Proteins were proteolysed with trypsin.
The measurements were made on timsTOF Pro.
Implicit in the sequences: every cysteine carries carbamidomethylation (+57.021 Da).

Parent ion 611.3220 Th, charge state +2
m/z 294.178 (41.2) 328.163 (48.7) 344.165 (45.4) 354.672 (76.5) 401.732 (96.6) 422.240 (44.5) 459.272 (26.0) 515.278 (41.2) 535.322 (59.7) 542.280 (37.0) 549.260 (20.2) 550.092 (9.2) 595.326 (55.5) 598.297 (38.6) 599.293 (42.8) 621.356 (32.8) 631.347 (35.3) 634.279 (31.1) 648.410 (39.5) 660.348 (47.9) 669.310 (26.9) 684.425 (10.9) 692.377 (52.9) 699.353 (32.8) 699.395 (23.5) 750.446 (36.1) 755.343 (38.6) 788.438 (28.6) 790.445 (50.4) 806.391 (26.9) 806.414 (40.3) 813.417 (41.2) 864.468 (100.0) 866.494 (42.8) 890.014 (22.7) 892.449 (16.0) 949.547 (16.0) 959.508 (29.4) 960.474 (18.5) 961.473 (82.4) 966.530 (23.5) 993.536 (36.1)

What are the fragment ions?
422.240 -> y4 | 535.322 -> y5 | 648.410 -> y6 | 864.468 -> y8 | 993.536 -> y9 | 669.310 -> b6-H2O

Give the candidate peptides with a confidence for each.
DIEDTILAFGK
Probability correct: 99%

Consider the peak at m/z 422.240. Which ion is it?
m/z 422.240: y4, the last 4 residues (AFGK), charge 1+.